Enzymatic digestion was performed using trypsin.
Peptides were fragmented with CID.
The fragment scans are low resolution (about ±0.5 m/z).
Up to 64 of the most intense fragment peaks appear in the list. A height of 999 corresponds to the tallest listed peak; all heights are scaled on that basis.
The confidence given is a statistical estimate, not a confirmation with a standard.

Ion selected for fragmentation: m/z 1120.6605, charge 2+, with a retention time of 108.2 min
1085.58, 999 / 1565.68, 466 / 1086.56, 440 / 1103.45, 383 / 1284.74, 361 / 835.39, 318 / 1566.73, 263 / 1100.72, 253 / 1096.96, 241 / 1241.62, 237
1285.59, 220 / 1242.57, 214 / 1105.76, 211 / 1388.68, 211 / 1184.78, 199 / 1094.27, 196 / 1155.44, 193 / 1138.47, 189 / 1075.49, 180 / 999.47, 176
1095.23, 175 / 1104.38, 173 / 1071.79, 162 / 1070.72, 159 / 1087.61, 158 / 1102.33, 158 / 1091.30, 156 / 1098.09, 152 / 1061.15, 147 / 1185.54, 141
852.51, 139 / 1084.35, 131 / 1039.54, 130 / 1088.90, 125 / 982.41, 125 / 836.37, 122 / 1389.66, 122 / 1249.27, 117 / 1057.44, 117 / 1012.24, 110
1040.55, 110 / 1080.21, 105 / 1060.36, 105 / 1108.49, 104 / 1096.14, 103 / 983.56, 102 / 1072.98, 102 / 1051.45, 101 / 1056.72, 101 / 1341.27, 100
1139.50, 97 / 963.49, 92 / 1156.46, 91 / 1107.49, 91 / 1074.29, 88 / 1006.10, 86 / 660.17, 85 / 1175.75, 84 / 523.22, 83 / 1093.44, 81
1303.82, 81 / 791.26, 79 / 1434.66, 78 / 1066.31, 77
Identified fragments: y10 (1085.58); y11 (1184.78); y12 (1241.62); y13 (1388.68); b7 (852.51); b8 (999.47); b10 (1155.44); b4-NH3 (523.22); b7-NH3 (835.39); b8-NH3 (982.41); b9-NH3 (1039.54); b10-NH3 (1138.47); b7-NH3 isotope (836.37); y10 isotope (1086.56); b10-NH3 isotope (1139.50); b10 isotope (1156.46); y12 isotope (1242.57); y13 isotope (1389.66)
Putative IDs:
1. (+57.02)-QIQIAQLFGVPVVVALNVFK, low